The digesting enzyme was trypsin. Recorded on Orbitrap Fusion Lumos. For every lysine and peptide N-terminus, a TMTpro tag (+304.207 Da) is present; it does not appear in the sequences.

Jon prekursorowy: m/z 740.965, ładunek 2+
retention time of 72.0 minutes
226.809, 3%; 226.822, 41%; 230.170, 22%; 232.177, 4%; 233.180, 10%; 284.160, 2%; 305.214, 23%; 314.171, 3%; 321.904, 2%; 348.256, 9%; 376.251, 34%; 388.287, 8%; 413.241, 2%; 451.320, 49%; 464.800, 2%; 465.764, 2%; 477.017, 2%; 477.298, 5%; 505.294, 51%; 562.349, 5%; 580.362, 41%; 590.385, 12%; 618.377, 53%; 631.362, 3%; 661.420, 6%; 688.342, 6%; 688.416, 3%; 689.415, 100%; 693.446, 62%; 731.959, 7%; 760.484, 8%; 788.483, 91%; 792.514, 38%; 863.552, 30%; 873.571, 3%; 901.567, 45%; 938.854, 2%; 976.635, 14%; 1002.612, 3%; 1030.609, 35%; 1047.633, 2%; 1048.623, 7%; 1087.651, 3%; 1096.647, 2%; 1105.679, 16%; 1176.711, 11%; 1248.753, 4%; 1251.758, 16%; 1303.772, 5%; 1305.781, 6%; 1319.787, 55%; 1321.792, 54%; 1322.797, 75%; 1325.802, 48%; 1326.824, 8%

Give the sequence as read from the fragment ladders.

Precursor m/z 740.965, charge 2+, neutral mass 1479.915 Da.

y fragments, read from the C-terminus, starting with one water and one proton (19.018):
y1 451.320: +432.302 = K(+304.21)
y2 580.362: +129.042 = E
y3 693.446: +113.084 = L/I
y4 792.514: +99.068 = V
y5 863.552: +71.038 = A
y6 976.635: +113.083 = L/I
y7 1105.679: +129.044 = E
What remains between the final y ion and the whole peptide (MH+)? 375.24 = A with the terminal +304.21

We read the b series from the N-terminus, starting from a proton (1.007):
b1 376.251: +375.244 = A with the terminal +304.21
b2 505.294: +129.043 = E
b3 618.377: +113.083 = L/I
b4 689.415: +71.038 = A
b5 788.483: +99.068 = V
b6 901.567: +113.084 = L/I
b7 1030.609: +129.042 = E
How far from the last b ion to MH+ minus water? 432.30 = K(+304.21)

The matched sequence, AELAVLEK, has a theoretical mass of 1479.916 Da. Telling L from I takes more than these masses.

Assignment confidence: 0.99
Peaks accounted for:
451.320: y1
580.362: y2
693.446: y3
792.514: y4
863.552: y5
976.635: y6
1105.679: y7
376.251: b1
505.294: b2
618.377: b3
689.415: b4
788.483: b5
901.567: b6
1030.609: b7
562.349: y2-H2O
348.256: a1
477.298: a2
590.385: a3
661.420: a4
760.484: a5
873.571: a6
1002.612: a7
731.959: parent-H2O++
314.171: int. ELA
413.241: int. ELAV
305.214: cleaved tag